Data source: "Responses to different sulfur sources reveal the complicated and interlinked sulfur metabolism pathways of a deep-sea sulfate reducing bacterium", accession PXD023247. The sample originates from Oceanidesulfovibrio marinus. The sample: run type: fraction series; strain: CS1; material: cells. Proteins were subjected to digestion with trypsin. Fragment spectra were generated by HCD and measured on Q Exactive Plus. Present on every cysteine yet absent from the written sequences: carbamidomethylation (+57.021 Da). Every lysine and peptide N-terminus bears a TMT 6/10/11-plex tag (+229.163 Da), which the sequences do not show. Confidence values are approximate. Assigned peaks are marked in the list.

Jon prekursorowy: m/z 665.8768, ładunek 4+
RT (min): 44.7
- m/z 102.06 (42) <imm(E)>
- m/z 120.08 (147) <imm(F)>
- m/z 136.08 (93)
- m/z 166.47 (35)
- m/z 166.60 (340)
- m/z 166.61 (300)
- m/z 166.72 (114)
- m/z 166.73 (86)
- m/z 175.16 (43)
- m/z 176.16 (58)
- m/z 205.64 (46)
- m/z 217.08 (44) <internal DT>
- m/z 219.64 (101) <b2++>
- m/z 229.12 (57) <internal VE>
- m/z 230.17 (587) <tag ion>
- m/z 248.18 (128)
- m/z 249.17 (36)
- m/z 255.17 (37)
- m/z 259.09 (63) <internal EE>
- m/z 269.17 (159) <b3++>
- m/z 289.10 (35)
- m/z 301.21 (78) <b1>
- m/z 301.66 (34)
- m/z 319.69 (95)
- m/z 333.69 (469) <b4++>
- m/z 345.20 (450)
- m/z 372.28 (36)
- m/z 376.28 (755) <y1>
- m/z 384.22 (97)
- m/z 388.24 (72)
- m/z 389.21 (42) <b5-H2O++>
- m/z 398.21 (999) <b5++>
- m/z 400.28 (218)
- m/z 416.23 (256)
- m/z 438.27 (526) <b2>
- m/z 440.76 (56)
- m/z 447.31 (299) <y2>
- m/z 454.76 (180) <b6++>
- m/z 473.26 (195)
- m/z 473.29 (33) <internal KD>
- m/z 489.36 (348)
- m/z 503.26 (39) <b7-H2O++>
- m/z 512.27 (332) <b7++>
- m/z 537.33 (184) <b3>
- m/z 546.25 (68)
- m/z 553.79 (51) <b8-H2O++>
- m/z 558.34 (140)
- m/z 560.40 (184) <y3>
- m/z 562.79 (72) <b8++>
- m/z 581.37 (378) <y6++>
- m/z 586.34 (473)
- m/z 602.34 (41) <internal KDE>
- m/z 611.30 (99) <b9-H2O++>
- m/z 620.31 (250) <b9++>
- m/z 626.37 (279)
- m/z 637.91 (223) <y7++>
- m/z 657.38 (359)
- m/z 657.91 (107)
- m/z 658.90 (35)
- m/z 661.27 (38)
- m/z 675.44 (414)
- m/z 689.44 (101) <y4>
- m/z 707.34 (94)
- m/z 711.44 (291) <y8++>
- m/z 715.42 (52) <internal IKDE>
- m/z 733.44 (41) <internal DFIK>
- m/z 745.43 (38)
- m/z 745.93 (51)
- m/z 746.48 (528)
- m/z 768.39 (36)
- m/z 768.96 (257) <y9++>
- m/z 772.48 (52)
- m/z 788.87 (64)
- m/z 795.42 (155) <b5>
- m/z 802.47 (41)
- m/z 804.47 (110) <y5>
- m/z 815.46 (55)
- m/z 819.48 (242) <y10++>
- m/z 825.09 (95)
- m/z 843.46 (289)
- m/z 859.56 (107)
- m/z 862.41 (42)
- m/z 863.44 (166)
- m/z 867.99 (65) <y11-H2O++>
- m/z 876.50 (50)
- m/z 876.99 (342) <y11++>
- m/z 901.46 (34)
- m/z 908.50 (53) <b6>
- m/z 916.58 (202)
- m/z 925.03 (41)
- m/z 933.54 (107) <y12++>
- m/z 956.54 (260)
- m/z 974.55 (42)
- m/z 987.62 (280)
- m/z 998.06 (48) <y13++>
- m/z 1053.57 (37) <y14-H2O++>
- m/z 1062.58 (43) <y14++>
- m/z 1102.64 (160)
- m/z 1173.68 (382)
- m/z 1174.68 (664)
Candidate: AHVEELDTDFIKDELAK
Probability correct: 0.99
Other possibilities: -
PTMs: only the fixed ones; Monoisotopic mass: 2659.4677 Da; Error: +3.9 ppm; Intensity explained: 49%; Backbone bonds with an ion: 16 of 16; Organism: Oceanidesulfovibrio marinus; Observed mass: 2659.478 Da; Order taken from the database: none
Probable co-eluting peptide: DAGIAWLK [z=2] - b2 416.23, b3 473.26, y2 489.36, b4 586.34, y3 675.44, y4 746.48, b6 843.46, y5 859.56, y6 916.58, b7 956.54, y7 987.62